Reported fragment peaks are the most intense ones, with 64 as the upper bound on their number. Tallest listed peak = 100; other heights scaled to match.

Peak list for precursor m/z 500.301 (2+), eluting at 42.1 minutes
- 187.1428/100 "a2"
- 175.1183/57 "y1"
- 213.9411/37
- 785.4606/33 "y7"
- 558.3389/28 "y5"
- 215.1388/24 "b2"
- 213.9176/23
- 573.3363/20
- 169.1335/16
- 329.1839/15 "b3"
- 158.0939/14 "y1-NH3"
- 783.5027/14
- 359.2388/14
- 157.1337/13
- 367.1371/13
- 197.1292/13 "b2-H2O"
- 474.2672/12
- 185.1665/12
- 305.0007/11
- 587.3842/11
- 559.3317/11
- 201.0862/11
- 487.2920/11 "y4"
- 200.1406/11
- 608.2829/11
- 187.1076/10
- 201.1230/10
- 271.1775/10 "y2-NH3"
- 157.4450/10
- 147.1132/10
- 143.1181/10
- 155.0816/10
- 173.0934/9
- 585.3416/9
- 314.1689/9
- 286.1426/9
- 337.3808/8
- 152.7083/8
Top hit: TLNLAAQLR - 0.99
Modifications: none; Molecular formula: C43H78N14O13; Monoisotopic mass: 998.5873 Da; Bonds covered: 5 of 8; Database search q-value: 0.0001; Protein: Putative fatty-acid--CoA ligase fadD25 (fadD25, P9WQ45); Location: 50-58; Species: Mycobacterium tuberculosis; Measured neutral mass: 998.587 Da; Order not shown by the fragments: T1-L2, A6-L8
Probable second peptide in the scan: DNHVAAAGSVVDALR (3+), giving y3 (359.2388), b3 (367.1371), y4 (474.2672), y5 (573.3363)

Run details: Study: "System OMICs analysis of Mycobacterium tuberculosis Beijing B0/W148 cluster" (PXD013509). The sample material stems from Mycobacterium tuberculosis. Recorded for this sample: material: cells; medium: Middlebrook 7H9 with OADC; extract: whole-cell lysate, in-gel trypsin digest. Digestion enzyme: trypsin. Spectra from Q Exactive.